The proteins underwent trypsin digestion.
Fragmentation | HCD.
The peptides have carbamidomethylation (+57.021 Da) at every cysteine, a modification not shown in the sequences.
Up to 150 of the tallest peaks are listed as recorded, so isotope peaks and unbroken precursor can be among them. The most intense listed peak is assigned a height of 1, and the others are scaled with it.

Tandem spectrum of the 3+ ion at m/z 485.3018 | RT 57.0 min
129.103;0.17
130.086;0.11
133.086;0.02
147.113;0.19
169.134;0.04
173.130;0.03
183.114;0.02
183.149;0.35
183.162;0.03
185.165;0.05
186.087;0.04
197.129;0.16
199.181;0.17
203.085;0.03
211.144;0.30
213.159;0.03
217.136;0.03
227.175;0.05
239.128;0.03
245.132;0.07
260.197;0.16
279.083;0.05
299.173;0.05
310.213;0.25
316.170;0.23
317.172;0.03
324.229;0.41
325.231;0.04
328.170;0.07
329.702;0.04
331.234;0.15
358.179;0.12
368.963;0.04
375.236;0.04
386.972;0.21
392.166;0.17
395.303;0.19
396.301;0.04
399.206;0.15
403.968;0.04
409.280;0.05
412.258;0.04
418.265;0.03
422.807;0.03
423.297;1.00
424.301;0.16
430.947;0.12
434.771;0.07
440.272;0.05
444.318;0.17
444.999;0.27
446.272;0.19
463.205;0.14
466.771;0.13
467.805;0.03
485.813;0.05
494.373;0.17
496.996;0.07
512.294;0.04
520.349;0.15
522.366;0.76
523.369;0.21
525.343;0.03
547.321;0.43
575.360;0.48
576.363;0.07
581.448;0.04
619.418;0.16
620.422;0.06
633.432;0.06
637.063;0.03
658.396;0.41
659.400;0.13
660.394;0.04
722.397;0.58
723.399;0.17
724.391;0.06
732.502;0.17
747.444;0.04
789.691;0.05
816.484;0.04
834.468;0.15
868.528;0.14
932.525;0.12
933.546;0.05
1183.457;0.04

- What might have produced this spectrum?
  VPIIVPIM(+15.99)MLAIK
Posterior probability: 98%

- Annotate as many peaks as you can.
  129.103 (y1-H2O), 130.086 (y1-NH3), 147.113 (y1), 169.134 (a2), 183.149 (int(PI-CO)), 185.165 (int(IV-CO)), 197.129 (b2), 199.181 (int(II-CO)), 211.144 (int(PI)), 213.159 (int(IV)), 217.136 (int(ML-CO)), 227.175 (int(II)), 245.132 (int(ML)), 260.197 (y2), 279.083 (int(M(+15.99)M)), 310.213 (b3), 316.170 (int(MLA)), 317.172 (int(MLA) iso1), 324.229 (int(PII)), 325.231 (int(PII) iso1), 331.234 (y3), 358.179 (int(PIM(+15.99))), 392.166 (int(IM(+15.99)M)), 395.303 (a4), 423.297 (b4), 424.301 (b4 iso1), 434.771 (y8-CH4SO(2+)), 444.318 (y4), 463.205 (int(M(+15.99)MLA)), 466.771 (y8(2+)), 494.373 (a5), 520.349 (int(PIIVP)), 522.366 (b5), 523.369 (b5 iso1), 575.360 (y5), 576.363 (y5 iso1), 619.418 (b6), 620.422 (b6 iso1), 633.432 (int(PIIVPI)), 658.396 (y6-CH4SO), 659.400 (y6-CH4SO iso1), 722.397 (y6), 723.399 (y6 iso1), 732.502 (b7), 868.528 (y8-CH4SO), 932.525 (y8)

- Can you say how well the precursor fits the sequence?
  The error is +1.6 ppm, given a calculated m/z of 485.3010.

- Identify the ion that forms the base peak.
  The peak at m/z 423.297 belongs to b4, i.e. the first 4 residues (VPII), charge 1+.

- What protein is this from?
  AP-3 complex subunit beta-1 (AP3B1, O00203), residues 144 to 156 (shared; other genes: 1).

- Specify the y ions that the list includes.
  y1, y2, y3, y4, y5, y6 and y8.